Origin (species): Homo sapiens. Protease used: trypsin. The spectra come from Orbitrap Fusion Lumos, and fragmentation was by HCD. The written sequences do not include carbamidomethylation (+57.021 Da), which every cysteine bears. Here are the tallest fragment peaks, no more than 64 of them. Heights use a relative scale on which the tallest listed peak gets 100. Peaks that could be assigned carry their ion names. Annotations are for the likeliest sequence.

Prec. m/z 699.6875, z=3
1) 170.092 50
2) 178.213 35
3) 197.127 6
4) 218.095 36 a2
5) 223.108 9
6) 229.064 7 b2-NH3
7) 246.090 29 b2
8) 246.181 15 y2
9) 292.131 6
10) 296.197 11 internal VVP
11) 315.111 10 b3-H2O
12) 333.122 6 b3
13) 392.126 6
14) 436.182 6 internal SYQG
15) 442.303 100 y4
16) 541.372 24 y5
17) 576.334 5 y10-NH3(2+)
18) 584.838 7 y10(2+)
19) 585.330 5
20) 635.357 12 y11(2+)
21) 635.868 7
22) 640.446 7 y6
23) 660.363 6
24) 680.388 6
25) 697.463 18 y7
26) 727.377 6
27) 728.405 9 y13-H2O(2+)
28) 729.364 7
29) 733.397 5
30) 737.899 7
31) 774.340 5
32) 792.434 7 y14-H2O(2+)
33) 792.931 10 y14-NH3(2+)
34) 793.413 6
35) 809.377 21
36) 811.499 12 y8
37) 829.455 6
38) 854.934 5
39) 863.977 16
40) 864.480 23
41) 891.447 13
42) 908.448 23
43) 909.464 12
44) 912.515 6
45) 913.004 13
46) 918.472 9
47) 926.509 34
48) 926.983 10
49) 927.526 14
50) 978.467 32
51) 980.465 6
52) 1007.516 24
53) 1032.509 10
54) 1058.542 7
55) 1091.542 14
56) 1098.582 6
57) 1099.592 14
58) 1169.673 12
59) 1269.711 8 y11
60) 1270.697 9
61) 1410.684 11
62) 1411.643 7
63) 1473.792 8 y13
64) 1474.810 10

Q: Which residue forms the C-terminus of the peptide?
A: Lysine, i.e. K.

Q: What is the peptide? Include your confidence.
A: NMSYQGFTK(gg)DNGVVPVVK
Confidence in the match: 0.99
Other possibilities: none

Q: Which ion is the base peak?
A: The peak at m/z 442.303 is the ion y4, which here means the last 4 residues (PVVK), charge 1+.

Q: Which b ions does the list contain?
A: b2 and b3.